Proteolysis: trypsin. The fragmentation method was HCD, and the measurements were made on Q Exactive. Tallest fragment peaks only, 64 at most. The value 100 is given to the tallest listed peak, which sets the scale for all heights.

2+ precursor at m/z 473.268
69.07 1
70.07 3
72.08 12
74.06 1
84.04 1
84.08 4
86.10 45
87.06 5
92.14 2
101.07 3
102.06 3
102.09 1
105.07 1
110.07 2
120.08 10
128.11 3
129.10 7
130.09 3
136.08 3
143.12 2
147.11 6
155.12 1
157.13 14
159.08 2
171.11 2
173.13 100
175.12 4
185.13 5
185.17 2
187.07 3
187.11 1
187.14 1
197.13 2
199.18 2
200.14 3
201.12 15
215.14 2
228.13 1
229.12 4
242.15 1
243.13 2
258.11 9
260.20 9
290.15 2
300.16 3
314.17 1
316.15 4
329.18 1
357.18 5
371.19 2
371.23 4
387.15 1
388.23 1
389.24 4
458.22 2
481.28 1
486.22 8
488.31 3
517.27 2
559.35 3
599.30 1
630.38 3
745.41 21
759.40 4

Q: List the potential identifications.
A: SIDAAVEIK
Match confidence: very high

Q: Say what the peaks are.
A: y1+ = 147.11 | y2+ = 260.20 | y3+ = 389.24 | y4+ = 488.31 | y5+ = 559.35 | y6+ = 630.38 | y7+ = 745.41 | b2+ = 201.12 | b3+ = 316.15 | b5+ = 458.22 | y1-H2O+ = 129.10 | y1-NH3+ = 130.09 | y3-H2O+ = 371.23 | a2+ = 173.13 | internal-AV-CO = 143.12 | internal-DA-CO = 159.08 | internal-AV = 171.11 | internal-DA = 187.07 | internal-EI-CO = 215.14 | internal-ID = 229.12 | internal-AAV = 242.15 | internal-EI = 243.13 | internal-DAA = 258.11 | internal-IDA = 300.16 | internal-DAAV = 357.18 | internal-IDAA = 371.19 | V immonium = 72.08 | E-H2O immonium = 84.04 | K-NH3 immonium = 84.08 | L/I immonium = 86.10 | E immonium = 102.06

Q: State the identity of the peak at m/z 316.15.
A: The signal at m/z 316.15 is annotated b3+: the first 3 residues (SID), charge 1+.

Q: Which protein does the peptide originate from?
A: Acetylornithine aminotransferase (argD, A3DGK8, Acetivibrio thermocellus), residues 345 to 353.

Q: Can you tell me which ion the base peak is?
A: You are looking at a2+ at m/z 173.13, which corresponds to the first 2 residues (SI), charge 1+, minus CO.

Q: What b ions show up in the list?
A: b2, b3 and b5.